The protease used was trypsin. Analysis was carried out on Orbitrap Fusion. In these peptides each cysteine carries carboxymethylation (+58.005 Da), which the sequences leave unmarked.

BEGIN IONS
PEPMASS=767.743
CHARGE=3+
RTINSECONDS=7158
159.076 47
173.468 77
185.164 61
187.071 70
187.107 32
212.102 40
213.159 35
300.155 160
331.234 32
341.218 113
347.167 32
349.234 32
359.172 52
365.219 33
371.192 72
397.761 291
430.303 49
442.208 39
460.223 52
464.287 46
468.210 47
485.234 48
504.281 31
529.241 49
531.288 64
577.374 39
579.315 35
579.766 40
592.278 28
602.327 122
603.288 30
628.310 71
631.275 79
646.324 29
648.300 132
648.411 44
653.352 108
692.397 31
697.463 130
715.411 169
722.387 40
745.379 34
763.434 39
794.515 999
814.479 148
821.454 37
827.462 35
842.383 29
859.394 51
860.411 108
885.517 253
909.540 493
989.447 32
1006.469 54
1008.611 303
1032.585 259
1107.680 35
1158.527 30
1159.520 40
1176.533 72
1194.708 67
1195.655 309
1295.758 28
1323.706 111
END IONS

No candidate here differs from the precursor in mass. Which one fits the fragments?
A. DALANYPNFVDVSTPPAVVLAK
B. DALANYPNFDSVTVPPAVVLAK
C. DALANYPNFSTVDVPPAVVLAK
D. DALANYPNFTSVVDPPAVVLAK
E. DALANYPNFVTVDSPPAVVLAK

DALANYPNFTSVVDPPAVVLAK, listed as D. Looking at matched b and y ions, we get 15 for A, 15 for B, 17 for C, 19 for D and 15 for E.

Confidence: near certain, 99%
Fragment ions:
331.234	y3+
430.303	y4+
697.463	y7+
349.234	y7++
794.515	y8+
397.761	y8++
909.540	y9+
1008.611	y10+
1107.680	y11+
1194.708	y12+
1295.758	y13+
827.462	y16++
187.071	b2+
300.155	b3+
371.192	b4+
485.234	b5+
648.300	b6+
859.394	b8+
1006.469	b9+
468.210	b5-NH3+
631.275	b6-NH3+
989.447	b9-NH3+
1176.533	b11-H2O+
159.076	a2+
187.107	SV internal
212.102	PN internal
359.172	PNF internal
365.219	PPAV internal
460.223	PNFT internal
464.287	PPAVV internal
577.374	PPAVVL internal
646.324	PNFTSV internal
Further peaks fit a co-eluting peptide: VIQYFAVIAAIGDR/2 at m/z 768.43, with b2+ 213.159, b3+ 341.218, y3+ 347.167, b4+ 504.281, y5+ 531.288, y6+ 602.327, y7+ 715.411, b6+ 722.387, y8+ 814.479, b7+ 821.454, y9+ 885.517, y10+ 1032.585, y11+ 1195.655, y12+ 1323.706